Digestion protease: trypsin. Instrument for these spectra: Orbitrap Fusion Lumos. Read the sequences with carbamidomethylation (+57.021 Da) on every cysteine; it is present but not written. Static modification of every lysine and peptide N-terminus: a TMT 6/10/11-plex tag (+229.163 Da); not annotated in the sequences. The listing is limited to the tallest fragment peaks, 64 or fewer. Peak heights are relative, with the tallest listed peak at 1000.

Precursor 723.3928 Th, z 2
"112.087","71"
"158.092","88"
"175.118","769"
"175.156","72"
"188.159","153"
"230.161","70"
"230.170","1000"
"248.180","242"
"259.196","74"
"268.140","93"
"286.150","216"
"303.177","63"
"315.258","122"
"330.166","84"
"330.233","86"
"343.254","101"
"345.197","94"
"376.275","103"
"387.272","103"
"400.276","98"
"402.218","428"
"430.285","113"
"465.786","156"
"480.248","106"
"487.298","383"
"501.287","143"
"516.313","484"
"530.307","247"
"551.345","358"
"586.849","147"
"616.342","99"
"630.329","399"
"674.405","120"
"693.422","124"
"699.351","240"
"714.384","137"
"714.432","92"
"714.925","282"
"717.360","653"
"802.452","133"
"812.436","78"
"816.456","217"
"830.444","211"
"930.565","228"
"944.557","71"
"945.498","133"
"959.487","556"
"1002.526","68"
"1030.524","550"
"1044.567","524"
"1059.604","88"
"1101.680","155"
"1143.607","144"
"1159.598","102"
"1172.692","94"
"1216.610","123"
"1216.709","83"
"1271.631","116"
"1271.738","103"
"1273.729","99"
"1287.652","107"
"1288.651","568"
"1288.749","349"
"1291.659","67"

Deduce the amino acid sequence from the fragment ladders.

The uncharged mass of the precursor at m/z 723.3928 (2+) is 1444.771 Da.

y series, read from the C-terminus, starting from water plus a proton (19.018):
y1 175.118: +156.100 = R
y2 303.177: +128.059 = Q
y4 487.298: +184.121 = a mass that would fit A + L/I
y5 616.342: +129.044 = E
y7 816.456: +200.114 = a mass that would fit L/I + S, or T + V
y8 945.498: +129.042 = E
y9 1044.567: +99.069 = V
y10 1159.598: +115.031 = D
The gap from the last y ion to the whole peptide (MH+) is 286.18, which corresponds to G with the terminal +229.16

Stepping through the b ions from the N-terminus, beginning from a proton (1.007):
b2 402.218: +401.211 = a mass that would fit D + G, after taking off the terminal +229.16
b3 501.287: +99.069 = V
b4 630.329: +129.042 = E
b5 717.360: +87.031 = S
b6 830.444: +113.084 = L/I
b7 959.487: +129.043 = E
b8 1030.524: +71.037 = A
b9 1143.607: +113.083 = L/I
Whole peptide (MH+, less water) minus the last b ion: 284.16 = a mass that would fit Q + R

The peptide in the match is GDVESIEAIQR, at 1444.772 Da by calculation. Telling L from I takes more than these masses.

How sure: secure
Assignments: 175.12 (y1 +R) | 303.18 (y2 +Q) | 487.30 (y4 +AI) | 616.34 (y5 +E) | 816.46 (y7 +SI) | 945.50 (y8 +E) | 1044.57 (y9 +V) | 1159.60 (y10 +D) | 402.22 (b2 +GD) | 501.29 (b3 +V) | 630.33 (b4 +E) | 717.36 (b5 +S) | 830.44 (b6 +I) | 959.49 (b7 +E) | 1030.52 (b8 +A) | 1143.61 (b9 +I) | 158.09 (y1-NH3) | 286.15 (y2-NH3) | 699.35 (b5-H2O) | 812.44 (b6-H2O) | 259.20 (a1) | 802.45 (a6) | 1002.53 (a8) | 714.38 (precursor-H2O 2+) | 330.17 (int(ESI)) | 112.09 (immonium R-NH3) | 230.17 (whole tag)